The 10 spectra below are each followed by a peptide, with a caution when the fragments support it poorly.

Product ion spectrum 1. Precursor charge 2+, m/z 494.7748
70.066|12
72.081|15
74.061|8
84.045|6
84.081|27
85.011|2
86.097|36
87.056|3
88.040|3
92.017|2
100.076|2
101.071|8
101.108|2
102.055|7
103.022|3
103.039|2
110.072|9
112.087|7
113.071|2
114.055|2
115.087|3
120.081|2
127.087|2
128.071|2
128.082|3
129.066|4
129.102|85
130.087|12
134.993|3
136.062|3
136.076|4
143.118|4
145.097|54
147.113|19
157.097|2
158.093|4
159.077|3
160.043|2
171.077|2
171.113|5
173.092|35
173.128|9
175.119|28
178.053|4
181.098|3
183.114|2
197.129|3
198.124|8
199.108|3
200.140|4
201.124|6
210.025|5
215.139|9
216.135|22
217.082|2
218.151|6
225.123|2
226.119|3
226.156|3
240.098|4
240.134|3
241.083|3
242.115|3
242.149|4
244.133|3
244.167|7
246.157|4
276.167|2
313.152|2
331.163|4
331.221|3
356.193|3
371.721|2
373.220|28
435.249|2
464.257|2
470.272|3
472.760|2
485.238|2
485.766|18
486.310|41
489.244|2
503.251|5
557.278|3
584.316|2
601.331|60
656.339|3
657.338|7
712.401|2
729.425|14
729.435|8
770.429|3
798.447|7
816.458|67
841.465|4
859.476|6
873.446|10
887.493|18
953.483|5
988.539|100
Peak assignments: y1 175.119, y2 276.167, y3 373.220, y5 601.331, y6 729.425, y7 816.458, y8 887.493, b2 173.092, b5 503.251, y1-NH3 158.093, y3-NH3 356.193, y6-NH3 712.401, y7-H2O 798.447, y8-H2O^2 435.249, b3-H2O 242.115, b5-H2O 485.238, a1 74.061, a2 145.097, precursor-H2O^2 485.766, precursor 988.539, internal AS 159.077, internal PT-CO 171.113, internal PT-H2O 181.098, internal SK-H2O 198.124, internal PT 199.108, internal SK 216.135, internal SKD-H2O 313.152, internal SKD 331.163, imm. P 70.066, imm. K-NH3 84.081, imm. L/I 86.097, imm. D 88.040, imm. K 101.108, imm. R-NH3 112.087
Assignment: TASKDLPTR 99%
Modifications: none | Calculated monoisotopic mass: 987.5349 Da

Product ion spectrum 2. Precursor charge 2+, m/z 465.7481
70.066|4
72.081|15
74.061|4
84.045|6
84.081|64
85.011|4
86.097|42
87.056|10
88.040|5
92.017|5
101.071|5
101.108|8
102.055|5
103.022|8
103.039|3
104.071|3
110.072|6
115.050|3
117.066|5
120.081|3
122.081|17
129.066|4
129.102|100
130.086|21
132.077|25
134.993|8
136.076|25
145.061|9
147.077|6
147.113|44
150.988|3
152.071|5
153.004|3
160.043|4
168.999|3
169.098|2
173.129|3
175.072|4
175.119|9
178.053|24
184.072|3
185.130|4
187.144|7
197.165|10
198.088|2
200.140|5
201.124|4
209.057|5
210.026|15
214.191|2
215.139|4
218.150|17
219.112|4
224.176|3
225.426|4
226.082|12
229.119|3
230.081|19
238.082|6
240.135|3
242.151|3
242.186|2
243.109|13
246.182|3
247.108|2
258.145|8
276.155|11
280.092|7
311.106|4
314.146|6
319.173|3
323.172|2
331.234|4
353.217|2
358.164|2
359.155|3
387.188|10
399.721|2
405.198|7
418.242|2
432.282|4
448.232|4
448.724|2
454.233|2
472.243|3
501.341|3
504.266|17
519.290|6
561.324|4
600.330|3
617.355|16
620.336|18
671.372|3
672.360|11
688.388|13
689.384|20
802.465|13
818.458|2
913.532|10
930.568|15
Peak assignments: y1 147.113, y2 276.155, y3 405.198, y4 504.266, y5 617.355, y6 688.388, b2 243.109, b3 314.146, y1-H2O 129.102, y1-NH3 130.086, y2-H2O 258.145, y3-H2O 387.188, y5-NH3 600.330, y7-H2O^2 399.721, b2-NH3 226.082, a1 87.056, imm. V 72.081, imm. E-H2O 84.045, imm. K-NH3 84.081, imm. L/I 86.097, imm. Q 101.071, imm. K 101.108, imm. E 102.055
Assignment: NQAIVEEK 99%
Modifications: none | Calculated monoisotopic mass: 929.4818 Da

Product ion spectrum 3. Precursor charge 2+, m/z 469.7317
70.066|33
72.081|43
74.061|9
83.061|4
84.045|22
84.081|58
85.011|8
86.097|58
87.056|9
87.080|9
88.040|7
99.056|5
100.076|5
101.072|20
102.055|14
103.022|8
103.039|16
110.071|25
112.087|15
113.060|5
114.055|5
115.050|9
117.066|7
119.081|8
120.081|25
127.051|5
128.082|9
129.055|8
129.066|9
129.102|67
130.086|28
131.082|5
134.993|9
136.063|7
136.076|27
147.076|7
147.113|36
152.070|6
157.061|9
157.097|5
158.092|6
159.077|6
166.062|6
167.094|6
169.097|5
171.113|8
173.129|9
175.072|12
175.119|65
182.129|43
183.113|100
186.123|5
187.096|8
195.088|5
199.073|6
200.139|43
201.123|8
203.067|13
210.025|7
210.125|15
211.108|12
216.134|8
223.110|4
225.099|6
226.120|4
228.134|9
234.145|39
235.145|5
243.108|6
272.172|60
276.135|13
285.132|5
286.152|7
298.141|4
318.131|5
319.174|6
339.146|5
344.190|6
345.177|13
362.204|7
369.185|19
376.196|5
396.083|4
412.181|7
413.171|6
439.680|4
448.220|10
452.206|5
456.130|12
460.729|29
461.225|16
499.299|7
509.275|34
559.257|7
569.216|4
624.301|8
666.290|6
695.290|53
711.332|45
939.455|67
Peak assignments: y1 147.113, y2 234.145, y3 362.204, y4 509.275, y5 624.301, y6 711.332, b2 228.134, y1-H2O 129.102, y1-NH3 130.086, y2-H2O 216.134, y3-H2O 344.190, y3-NH3 345.177, b2-H2O 210.125, b2-NH3 211.108, b3-NH3 298.141, b4-H2O 412.181, b4-NH3 413.171, b5-H2O 559.257, a1 101.072, a2 200.139, precursor-H2O^2 460.729, precursor-NH3^2 461.225, imm. V 72.081, imm. Q-NH3 84.045, imm. K-NH3 84.081, imm. D 88.040, imm. F 120.081
Assignment: QVSDFQSK 99%
Modifications: none | Calculated monoisotopic mass: 937.4505 Da

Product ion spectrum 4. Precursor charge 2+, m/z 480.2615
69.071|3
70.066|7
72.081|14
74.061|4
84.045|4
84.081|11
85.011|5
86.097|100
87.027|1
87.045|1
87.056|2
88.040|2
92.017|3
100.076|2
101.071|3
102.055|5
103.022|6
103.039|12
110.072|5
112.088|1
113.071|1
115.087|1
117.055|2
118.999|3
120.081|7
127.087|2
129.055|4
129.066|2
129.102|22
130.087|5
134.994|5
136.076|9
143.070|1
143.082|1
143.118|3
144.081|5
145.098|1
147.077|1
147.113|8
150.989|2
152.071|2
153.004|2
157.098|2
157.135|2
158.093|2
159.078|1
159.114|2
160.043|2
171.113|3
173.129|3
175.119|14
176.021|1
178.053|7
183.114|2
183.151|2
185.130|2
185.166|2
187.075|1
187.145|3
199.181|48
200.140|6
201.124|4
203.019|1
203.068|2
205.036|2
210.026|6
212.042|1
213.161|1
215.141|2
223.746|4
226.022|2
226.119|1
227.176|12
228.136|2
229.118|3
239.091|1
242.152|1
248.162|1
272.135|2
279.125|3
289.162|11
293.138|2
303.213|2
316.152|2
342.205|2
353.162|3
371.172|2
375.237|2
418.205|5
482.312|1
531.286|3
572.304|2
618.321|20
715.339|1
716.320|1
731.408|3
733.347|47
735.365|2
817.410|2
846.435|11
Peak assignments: y1 175.119, y2 289.162, y3 418.205, y4 531.286, y5 618.321, y6 733.347, y7 846.435, b2 227.176, b3 342.205, y1-NH3 158.093, y2-NH3 272.135, y6-H2O 715.339, y6-NH3 716.320, a2 199.181, internal SI-CO 173.129, internal SI-H2O 183.114, internal SI 201.124, internal DS 203.068, internal LD 229.118, internal LDS 316.152, imm. E-H2O 84.045, imm. L/I 86.097, imm. N 87.056, imm. D 88.040, imm. E 102.055, imm. R-NH3 112.088
Assignment: ILDSIENR 99%
Modifications: none | Calculated monoisotopic mass: 958.5084 Da

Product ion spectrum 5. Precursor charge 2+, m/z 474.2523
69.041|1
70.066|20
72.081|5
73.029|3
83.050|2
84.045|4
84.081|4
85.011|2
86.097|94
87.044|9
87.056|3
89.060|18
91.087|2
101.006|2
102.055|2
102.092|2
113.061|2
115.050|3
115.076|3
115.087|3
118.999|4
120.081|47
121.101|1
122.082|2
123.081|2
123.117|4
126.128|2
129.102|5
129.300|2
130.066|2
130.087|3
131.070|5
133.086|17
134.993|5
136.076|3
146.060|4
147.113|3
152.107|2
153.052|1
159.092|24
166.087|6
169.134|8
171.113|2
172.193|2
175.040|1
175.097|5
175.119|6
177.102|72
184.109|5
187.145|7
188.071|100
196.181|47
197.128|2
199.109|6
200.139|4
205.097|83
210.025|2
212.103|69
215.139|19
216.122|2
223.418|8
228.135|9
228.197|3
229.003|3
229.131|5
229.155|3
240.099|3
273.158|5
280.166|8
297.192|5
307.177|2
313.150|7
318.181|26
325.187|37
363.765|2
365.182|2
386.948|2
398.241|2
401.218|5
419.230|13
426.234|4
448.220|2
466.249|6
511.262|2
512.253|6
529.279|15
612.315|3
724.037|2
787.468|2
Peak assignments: no assignments
Assignment: none found

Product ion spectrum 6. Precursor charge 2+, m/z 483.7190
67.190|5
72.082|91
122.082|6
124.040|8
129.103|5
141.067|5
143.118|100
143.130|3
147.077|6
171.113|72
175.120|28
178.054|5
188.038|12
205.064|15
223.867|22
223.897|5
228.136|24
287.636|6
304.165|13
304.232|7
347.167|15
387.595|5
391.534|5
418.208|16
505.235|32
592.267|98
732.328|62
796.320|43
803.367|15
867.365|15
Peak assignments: no assignments
Assignment: unassigned

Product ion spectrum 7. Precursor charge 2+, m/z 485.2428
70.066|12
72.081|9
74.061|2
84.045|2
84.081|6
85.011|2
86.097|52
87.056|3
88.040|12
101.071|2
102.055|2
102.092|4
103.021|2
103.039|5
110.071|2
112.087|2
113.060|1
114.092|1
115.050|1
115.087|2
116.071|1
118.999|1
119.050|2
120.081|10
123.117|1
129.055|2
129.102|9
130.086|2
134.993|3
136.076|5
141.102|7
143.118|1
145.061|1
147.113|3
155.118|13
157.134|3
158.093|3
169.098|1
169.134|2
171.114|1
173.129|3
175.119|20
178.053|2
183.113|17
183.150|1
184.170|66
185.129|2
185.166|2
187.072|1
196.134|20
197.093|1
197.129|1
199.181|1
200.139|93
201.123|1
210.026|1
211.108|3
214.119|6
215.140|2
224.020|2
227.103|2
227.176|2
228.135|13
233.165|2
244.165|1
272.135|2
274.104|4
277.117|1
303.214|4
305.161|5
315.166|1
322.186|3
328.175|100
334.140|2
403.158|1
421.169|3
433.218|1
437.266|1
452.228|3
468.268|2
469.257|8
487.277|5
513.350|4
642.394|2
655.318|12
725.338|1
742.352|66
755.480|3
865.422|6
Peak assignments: no assignments
Assignment: unidentified

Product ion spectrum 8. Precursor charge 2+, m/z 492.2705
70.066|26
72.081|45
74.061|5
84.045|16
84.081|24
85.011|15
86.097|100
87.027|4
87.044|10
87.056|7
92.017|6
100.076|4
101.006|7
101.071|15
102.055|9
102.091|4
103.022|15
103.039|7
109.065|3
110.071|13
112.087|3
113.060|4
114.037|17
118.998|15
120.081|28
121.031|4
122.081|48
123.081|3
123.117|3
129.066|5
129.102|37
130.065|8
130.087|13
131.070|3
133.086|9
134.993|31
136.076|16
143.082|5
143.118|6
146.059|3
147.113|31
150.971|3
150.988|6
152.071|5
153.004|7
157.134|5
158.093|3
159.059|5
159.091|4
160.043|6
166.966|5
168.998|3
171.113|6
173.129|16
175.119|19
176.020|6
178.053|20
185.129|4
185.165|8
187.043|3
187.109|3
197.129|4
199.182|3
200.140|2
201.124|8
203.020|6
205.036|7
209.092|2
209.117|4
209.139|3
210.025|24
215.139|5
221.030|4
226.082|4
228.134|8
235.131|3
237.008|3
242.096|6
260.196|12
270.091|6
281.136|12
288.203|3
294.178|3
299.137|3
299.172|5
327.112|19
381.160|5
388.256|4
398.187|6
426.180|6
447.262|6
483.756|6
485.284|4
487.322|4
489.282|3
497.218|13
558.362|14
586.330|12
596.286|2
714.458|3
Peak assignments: no assignments
Assignment: no peptide assigned

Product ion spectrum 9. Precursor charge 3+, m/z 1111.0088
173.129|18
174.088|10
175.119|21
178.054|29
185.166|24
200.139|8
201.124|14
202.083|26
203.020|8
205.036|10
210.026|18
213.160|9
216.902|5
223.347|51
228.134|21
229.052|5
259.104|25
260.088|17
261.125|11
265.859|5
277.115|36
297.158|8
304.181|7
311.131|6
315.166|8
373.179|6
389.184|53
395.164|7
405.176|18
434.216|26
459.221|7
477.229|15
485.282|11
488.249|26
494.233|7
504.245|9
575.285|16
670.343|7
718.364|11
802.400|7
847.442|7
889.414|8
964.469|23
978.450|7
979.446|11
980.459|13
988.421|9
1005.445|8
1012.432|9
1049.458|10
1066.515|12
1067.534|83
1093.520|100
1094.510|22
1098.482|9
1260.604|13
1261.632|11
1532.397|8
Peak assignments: no assignments
Assignment: no reliable match

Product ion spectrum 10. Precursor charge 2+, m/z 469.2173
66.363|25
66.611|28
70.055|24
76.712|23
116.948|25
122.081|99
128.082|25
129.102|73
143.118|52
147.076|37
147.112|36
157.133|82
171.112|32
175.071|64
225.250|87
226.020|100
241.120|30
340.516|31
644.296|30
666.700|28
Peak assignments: no assignments
Assignment: unknown

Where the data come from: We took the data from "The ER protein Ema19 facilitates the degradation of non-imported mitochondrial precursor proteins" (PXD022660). The study's record names Chlamydomonas reinhardtii and Saccharomyces cerevisiae. Proteolysis: trypsin. Recorded on Q Exactive HF. Fragment m/z values are singly charged equivalents where a charge could be assigned, and as recorded otherwise.